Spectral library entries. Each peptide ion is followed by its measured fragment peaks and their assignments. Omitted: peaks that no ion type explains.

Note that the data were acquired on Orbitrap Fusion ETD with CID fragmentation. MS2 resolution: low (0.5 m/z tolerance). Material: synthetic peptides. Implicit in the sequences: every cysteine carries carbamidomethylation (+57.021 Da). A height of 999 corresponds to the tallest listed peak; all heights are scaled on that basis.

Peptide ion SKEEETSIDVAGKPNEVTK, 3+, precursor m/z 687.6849
472.37 ... 101 y9^2+
474.22 ... 92 b4
522.05 ... 425 y10^2+
579.46 ... 92 y11^2+
595.39 ... 115 b11^2+
681.79 ... 999 parent-18^3+
794.58 ... 356 y15^2+
859.08 ... 547 y16^2+
872.44 ... 222 y8
907.63 ... 136 b17^2+
923.59 ... 635 y17^2+
943.49 ... 165 y9
1019.40 ... 112 b9
Confidence: 0.99

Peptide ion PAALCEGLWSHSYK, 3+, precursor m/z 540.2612
397.18 ... 94 y3
489.38 ... 191 y8^2+
513.16 ... 162 b5
621.33 ... 233 y5
690.52 ... 182 y11^2+
699.26 ... 160 b7
726.01 ... 999 y12^2+
761.59 ... 518 y13^2+
807.39 ... 303 y6
808.39 ... 131 y6 isotope
812.32 ... 125 b8
Confidence: 0.99

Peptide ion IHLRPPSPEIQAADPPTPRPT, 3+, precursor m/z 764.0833
251.16 ... 142 b2
364.21 ... 128 b3
383.21 ... 334 y7^2+
470.27 ... 287 y4
520.36 ... 340 b4
521.36 ... 108 b4 isotope
570.95 ... 250 b10^2+
635.11 ... 581 b11^2+
661.49 ... 101 b12-18^2+
668.38 ... 163 y6
670.55 ... 811 b12^2+
692.21 ... 101 b19^3+
706.05 ... 999 b13^2+
726.39 ... 140 y20^3+
745.50 ... 307 y14^2+
801.60 ... 119 b7
812.15 ... 173 b15^2+
880.43 ... 284 y8
886.06 ... 115 y17^2+
911.11 ... 497 b17^2+
951.49 ... 233 y9
952.56 ... 113 y9 isotope
1020.84 ... 399 y19^2+
1022.43 ... 161 y10
1027.53 ... 128 b9
1140.64 ... 147 b10
1141.65 ... 134 b10 isotope
1525.82 ... 136 b14
1526.86 ... 118 b14 isotope
Confidence: 0.99